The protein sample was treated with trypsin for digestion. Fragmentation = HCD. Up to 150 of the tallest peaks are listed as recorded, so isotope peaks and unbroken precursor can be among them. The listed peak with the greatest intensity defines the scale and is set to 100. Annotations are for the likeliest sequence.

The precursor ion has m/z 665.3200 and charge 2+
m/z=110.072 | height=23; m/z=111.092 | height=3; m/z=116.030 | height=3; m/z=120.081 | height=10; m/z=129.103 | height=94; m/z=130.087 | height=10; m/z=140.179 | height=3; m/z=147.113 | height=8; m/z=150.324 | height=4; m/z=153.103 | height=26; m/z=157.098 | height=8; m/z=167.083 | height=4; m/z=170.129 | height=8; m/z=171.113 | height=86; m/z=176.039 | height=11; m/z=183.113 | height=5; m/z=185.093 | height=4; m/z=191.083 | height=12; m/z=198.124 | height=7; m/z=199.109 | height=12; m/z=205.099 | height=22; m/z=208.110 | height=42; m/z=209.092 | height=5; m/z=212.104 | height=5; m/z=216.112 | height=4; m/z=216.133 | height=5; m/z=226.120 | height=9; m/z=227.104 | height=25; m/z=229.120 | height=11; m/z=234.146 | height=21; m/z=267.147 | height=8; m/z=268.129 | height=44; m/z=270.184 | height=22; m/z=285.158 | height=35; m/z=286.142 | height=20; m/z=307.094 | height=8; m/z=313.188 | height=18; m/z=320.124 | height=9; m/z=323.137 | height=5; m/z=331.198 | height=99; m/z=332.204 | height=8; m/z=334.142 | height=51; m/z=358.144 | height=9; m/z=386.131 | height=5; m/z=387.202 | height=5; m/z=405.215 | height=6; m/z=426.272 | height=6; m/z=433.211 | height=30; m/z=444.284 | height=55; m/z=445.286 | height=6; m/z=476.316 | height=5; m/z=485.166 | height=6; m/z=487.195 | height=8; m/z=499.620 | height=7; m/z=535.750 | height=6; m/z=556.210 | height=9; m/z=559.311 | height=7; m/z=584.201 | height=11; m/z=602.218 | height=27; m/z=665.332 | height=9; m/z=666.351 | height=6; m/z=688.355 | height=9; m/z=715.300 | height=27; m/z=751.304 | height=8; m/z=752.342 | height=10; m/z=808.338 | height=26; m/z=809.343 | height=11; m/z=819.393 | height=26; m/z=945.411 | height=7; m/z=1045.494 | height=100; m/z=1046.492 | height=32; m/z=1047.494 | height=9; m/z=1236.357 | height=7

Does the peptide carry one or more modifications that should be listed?
Yes, the following: acetylation on the N-terminus.

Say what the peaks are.
147.113: y1, 234.146: y2, 331.198: y3, 444.284: y4, 559.311: y5, 688.355: y6, 819.393: y7, 1045.494: y9, 171.113: b1, 285.158: b2, 129.103: y1-H2O, 130.087: y1-NH3, 216.133: y2-H2O, 313.188: y3-H2O, 426.272: y4-H2O, 267.147: b2-H2O, 268.129: b2-NH3, 157.098: int(PS-CO), 167.083: int(PS-H2O), 185.093: int(PS), 199.109: int(PE-CO), 209.092: int(PE-H2O), 212.104: int(NP), 227.104: int(PE), 229.120: int(DL), 358.144: int(PEM), 602.218: int(PEMED), 715.300: int(PEMEDL), 332.204: y3 13C, 445.286: y4 13C, 1046.492: y9 13C, 1047.494: y9 13C2

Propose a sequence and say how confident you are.
(ac)-KNPEMEDLPSK
Est. probability: 85%

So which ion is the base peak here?
The m/z 1045.494 peak is y9, meaning the last 9 residues (PEMEDLPSK), charge 1+.